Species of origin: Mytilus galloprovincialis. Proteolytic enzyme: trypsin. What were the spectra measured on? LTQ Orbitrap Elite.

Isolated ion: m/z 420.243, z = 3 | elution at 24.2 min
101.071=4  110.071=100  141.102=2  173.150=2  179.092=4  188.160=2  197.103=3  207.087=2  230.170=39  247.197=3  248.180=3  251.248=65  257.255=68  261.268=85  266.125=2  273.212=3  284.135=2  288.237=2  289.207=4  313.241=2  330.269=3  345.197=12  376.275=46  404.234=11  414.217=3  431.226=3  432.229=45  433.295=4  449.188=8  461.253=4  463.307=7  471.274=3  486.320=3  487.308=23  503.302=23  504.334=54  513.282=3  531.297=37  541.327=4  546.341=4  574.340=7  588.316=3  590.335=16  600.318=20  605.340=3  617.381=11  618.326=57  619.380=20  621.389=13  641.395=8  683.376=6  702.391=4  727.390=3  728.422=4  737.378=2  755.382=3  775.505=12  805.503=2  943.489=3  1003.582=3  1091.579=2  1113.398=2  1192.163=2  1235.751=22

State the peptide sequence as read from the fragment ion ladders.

The precursor ion (m/z 420.243, charge 3+) has a neutral mass of 1257.707 Da.

Starting from water plus a proton (19.018), the y series reads from the C-terminus:
y1 376.275: +357.257 = K(+229.16)
y2 504.334: +128.059 = Q
y3 641.395: +137.061 = H
y4 728.422: +87.027 = S
From the last y ion up to MH+: 530.29 = an unresolved gap

b-ion series, N-terminus onward, starting at 1.007 (a proton):
b1 345.197: +344.190 = D with the terminal +229.16
b2 432.229: +87.032 = S
b3 531.297: +99.068 = V
b4 618.326: +87.029 = S
b5 755.382: +137.056 = H
MH+ less water exceeds the last b ion by 485.32, corresponding to a gap that could be K(+229.16) + Q

We match the spectrum to (+229.16)-DSVSHQK(+229.16), calculated mass 1257.708 Da.

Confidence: secure, 99%
Peaks accounted for: y1 at 376.275, y2 at 504.334, y3 at 641.395, y4 at 728.422, b1 at 345.197, b2 at 432.229, b3 at 531.297, b4 at 618.326, b5 at 755.382, y2-H2O at 486.320, y2-NH3 at 487.308, b2-H2O at 414.217, b3-H2O at 513.282, b4-H2O at 600.318, b5-H2O at 737.378, a2 at 404.234, a3 at 503.302, a4 at 590.335, a5 at 727.390, int(HQ) at 266.125, imm. Q at 101.071, imm. H at 110.071, tag ion at 230.170